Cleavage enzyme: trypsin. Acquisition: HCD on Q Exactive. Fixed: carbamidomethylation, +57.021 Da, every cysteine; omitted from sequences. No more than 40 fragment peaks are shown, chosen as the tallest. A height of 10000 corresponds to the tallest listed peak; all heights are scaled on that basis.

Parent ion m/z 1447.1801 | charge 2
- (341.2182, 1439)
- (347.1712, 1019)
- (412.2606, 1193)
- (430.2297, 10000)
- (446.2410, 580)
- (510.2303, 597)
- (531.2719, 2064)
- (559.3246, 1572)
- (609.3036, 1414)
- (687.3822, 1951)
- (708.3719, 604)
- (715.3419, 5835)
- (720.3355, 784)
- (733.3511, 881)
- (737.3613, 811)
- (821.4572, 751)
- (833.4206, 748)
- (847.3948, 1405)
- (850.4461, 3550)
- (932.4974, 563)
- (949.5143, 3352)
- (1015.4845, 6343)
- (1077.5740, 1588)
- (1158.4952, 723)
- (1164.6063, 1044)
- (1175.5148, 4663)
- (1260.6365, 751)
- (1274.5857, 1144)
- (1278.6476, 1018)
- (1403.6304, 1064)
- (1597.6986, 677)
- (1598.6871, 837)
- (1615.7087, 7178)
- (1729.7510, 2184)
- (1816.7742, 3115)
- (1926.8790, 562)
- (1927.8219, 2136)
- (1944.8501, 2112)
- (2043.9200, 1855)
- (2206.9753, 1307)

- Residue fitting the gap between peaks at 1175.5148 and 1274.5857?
  The residue mass of valine (V) is 99.0684, which matches the gap of 99.0709.

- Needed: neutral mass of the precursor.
  2892.346 Da [(m/z − 1.00728) × 2].

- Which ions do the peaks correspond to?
  y4 = 430.2297, y14 = 1615.7087, y9 = 1015.4845, y6-H2O = 715.3419, y10 = 1175.5148, b7 = 850.4461, b8 = 949.5143, y16 = 1816.7742, y15 = 1729.7510, y17-NH3 = 1927.8219, y17 = 1944.8501, y5 = 531.2719, b6 = 687.3822, y18 = 2043.9200, b9 = 1077.5740, b5 = 559.3246, b3 = 341.2182, y7 = 847.3948, y19 = 2206.9753, y11 = 1274.5857, y12 = 1403.6304, b10 = 1164.6063, int(QAF) = 347.1712, b11 = 1278.6476, y6 = 733.3511, y14-NH3 = 1598.6871, b11-H2O = 1260.6365, b7-NH3 = 833.4206, y10-NH3 = 1158.4952, y14-H2O = 1597.6986

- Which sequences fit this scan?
  VLQAFQYVQSNPDEVCPANW(ox)TPGEK (good, 90%)